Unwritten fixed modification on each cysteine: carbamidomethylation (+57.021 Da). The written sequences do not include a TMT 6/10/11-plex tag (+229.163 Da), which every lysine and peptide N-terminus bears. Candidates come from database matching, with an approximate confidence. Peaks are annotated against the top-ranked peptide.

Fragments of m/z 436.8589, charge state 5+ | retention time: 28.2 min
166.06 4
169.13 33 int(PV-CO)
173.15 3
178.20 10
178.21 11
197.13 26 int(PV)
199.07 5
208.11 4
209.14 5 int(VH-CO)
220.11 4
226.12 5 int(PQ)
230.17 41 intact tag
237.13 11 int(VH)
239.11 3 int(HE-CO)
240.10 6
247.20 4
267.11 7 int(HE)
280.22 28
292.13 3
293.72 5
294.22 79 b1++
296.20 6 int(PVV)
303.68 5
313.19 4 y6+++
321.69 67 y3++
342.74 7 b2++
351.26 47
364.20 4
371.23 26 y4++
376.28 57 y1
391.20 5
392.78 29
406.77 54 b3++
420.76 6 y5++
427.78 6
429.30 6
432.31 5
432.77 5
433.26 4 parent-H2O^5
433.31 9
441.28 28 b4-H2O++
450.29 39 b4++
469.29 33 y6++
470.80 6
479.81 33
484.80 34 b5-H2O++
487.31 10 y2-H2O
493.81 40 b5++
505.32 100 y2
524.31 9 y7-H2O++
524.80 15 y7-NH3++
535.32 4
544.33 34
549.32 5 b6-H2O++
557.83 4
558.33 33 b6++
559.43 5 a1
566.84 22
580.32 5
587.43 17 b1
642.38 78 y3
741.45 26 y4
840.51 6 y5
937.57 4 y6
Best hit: KPQSSEQPVVHEK
Confidence in the match: 99%
Alternative assignments: n/a
Mods: only the fixed ones | Chemical formula: C88[13C]12H165N22[15N]3O28 | Calculated monoisotopic mass: 2179.2570 Da | Explained intensity: 74% | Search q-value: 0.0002 | Protein match: Calpastatin (Cast, P51125) | Position in protein: 117-129 | Taxon: Mus musculus | Measured neutral mass: 2179.258 Da | Stretches of unproven order: none

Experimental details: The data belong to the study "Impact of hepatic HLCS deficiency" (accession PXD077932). Species: Mus musculus. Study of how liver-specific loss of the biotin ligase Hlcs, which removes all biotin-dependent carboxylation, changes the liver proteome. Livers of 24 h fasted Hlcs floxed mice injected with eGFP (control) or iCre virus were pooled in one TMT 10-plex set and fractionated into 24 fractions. Experimental condition: run type: fraction series; material: liver; genotype: Hlcs floxed; time: 24 h fasted; tmt mix: eGFP-injected control and iCre-injected Hlcs liver knockout; fraction: 5. Proteins were digested with trypsin. Instrument: Orbitrap Fusion Lumos (fragmentation by HCD).